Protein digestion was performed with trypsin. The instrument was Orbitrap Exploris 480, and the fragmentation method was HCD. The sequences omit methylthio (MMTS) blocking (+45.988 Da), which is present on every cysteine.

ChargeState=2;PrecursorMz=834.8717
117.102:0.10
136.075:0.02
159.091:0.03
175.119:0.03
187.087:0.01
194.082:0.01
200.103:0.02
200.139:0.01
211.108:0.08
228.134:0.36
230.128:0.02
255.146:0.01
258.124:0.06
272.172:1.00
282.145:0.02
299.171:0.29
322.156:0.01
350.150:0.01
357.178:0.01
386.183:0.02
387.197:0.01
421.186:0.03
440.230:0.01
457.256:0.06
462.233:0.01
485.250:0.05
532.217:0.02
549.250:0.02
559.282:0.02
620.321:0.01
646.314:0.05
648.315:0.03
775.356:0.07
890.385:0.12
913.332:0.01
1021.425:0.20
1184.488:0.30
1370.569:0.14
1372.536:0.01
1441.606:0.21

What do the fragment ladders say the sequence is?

Precursor: m/z 834.8717; charge: 2+; neutral mass: 1667.729 Da.

y ions read from the C-terminal end; the starting point is water plus a proton (19.018):
y1 175.119: +156.101 = R
y2 272.172: +97.053 = P
y3 387.197: +115.025 = D
y5 559.282: +172.085 = tentatively A + T, order unknown
y6 646.314: +87.032 = S
y7 775.356: +129.042 = E
y8 890.385: +115.029 = D
y9 1021.425: +131.040 = M
y10 1184.488: +163.063 = Y
y11 1370.569: +186.081 = W
y12 1441.606: +71.037 = A
Taking the last y ion from MH+ leaves 227.13 = tentatively A + R, or L/I + N, or Q + V, order unknown

b-ion ladder, read starting at the N-terminus, from a single proton (1.007):
b2 228.134: +227.127 = tentatively A + R, or L/I + N, or Q + V, order unknown
b3 299.171: +71.037 = A
b4 485.250: +186.079 = W
b5 648.315: +163.065 = Y

Result: <227.127>AWYMDES<172.085>DPR, incomplete where a mass is shown.

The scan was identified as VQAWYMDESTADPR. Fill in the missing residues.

227.127 Da is VQ, whose residues add up to 227.127.
172.085 Da is TA, whose residues add up to 172.085.
Whole peptide: calculated 1667.725 Da, measured 1667.729.

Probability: 0.99
Identified fragments: 136.075 immonium Y, 159.091 immonium W, 175.119 y1, 200.103 internal-QA, 200.139 a2, 211.108 b2-NH3, 228.134 b2, 230.128 internal-AW-CO, 255.146 y2-NH3, 258.124 internal-AW, 272.172 y2, 282.145 b3-NH3, 299.171 b3, 322.156 internal-WY-CO, 350.150 internal-WY, 386.183 internal-QAW, 387.197 y3, 421.186 internal-AWY, 457.256 a4, 485.250 b4, 559.282 y5, 620.321 a5, 646.314 y6, 648.315 b5, 775.356 y7, 890.385 y8, 1021.425 y9, 1184.488 y10, 1370.569 y11, 1441.606 y12